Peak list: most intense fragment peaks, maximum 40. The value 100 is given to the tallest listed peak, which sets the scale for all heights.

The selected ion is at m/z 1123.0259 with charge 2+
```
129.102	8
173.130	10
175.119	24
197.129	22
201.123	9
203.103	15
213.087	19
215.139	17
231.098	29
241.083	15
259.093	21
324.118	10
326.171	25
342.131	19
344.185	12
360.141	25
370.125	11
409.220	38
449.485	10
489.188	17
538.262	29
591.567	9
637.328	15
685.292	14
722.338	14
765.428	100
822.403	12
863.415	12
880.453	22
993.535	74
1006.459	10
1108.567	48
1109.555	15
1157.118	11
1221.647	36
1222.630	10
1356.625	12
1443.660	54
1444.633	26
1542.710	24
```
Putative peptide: LTEEETVC(+119.00)LDLDKVEAYR (strong)
Protein: Desmoplakin (DSP, P15924); Position in protein: 791-808; Organism: Homo sapiens; Observed mass: 2244.037 Da
Assigned peaks: {"y6": 765.428, "y8": 993.535, "y11": 1443.660, "y9": 1108.567, "y3": 409.220, "y10": 1221.647, "TE internal": 231.098, "y4": 538.262, "TEE internal": 360.141, "b3-H2O": 326.171, "y1": 175.119, "b2-H2O": 197.129, "y7": 880.453, "EE internal": 259.093, "TEE-H2O internal": 342.131, "TE-H2O internal": 213.087, "b2": 215.139, "EE-H2O internal": 241.083, "y5": 637.328, "TE-CO internal": 203.103, "y11²⁺": 722.338, "y7-NH3": 863.415, "y13²⁺": 822.403, "b3": 344.185, "TV-CO internal": 173.130, "TV internal": 201.123}

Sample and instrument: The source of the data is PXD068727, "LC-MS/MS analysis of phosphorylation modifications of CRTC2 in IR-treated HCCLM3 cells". The origin of the sample is Homo sapiens. Sample details: strain: HCCLM3; material: cells; treatment: ionizing irradiation; extract: CRTC2 pull-down, tryptic digest. Proteolysis: trypsin. Setup: Orbitrap Eclipse, HCD.